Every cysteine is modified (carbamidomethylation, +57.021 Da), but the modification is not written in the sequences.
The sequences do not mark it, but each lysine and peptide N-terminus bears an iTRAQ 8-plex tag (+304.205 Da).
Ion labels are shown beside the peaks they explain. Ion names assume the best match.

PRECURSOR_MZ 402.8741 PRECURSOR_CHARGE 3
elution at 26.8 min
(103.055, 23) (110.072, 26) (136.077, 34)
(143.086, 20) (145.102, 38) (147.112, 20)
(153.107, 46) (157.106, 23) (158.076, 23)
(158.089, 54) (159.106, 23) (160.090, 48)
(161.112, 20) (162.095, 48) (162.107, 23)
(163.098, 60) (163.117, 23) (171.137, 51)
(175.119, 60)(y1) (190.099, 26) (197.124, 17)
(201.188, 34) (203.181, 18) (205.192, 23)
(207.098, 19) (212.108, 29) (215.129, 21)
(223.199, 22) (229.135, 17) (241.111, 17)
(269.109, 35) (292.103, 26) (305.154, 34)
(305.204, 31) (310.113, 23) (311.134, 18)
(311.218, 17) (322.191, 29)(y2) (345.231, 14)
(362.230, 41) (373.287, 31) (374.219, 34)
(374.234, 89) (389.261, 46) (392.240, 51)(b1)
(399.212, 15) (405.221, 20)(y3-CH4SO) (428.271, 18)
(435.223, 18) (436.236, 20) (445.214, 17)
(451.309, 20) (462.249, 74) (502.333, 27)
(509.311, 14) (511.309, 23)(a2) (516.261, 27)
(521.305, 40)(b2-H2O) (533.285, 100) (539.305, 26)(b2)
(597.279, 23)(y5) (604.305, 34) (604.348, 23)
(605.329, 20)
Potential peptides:
  SFAAGM(+15.99)FR [90%]
Modifications: oxidation on M6
Theoretical neutral mass: 1205.6170 Da
Mass error: -13.7 ppm
Bond coverage: 5 of 7
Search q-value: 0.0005
Protein: Very long-chain specific acyl-CoA dehydrogenase, mitochondrial (ACADVL, A0ABI7XNW4)
Residues: 72-79
Species: Felis catus

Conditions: Sample from Felis catus. Digestion protease: trypsin. Run on TripleTOF 5600.